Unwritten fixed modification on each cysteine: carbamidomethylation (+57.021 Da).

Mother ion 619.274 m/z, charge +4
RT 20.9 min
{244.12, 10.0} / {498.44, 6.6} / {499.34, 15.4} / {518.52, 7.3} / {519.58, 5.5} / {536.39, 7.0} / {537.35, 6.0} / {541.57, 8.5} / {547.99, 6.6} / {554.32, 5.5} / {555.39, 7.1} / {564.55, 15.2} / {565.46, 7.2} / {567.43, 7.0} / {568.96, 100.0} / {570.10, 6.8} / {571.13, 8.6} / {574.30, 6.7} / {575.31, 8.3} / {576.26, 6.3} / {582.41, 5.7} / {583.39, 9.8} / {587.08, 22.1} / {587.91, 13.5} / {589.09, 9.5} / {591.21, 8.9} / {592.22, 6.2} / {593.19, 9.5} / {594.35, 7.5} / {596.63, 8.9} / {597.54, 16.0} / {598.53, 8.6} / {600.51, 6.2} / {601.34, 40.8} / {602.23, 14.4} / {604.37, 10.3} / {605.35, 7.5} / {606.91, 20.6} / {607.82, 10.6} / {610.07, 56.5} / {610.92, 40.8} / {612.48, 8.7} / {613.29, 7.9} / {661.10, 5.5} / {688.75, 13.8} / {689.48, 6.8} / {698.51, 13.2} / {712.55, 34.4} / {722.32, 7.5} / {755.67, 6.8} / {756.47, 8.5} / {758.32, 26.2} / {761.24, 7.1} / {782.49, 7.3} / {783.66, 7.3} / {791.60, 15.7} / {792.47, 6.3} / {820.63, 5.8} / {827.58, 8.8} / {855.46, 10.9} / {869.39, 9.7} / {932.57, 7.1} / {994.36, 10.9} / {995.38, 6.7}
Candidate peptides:
#1 AMHASLPGKADGQQSSFCHCER | 99%
Mods: only the fixed ones | Elemental formula: C100H156N34O34S3 | Calculated monoisotopic mass: 2473.0685 Da | Backbone bonds with an ion: 9 of 21 | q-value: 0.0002 | Precursor neutral mass: 2473.067 Da | Residues the ladder does not order: A1-M2, A4-L6, P7-G8, A10-D11, Q13-F17, H19-R22
Matched peaks:
* 601.34 = y4
* 761.24 = y5
* 698.51 = y11(2+)
* 791.60 = y13(2+)
* 855.46 = y14(2+)
* 932.57 = y16(2+)
* 712.55 = y19(3+)
* 758.32 = y20(3+)
* 568.96 = b12(2+)
* 593.19 = b6-H2O
* 583.39 = a6 or y4-H2O
* 602.23 = y4 M+1

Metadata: Conditions of this sample: run type: standard; material: synthetic tryptic peptide pool. Fragment spectra were generated by CID and measured on Orbitrap Fusion ETD. Fragment tolerance: 0.5 m/z. The peptides are synthetic standards.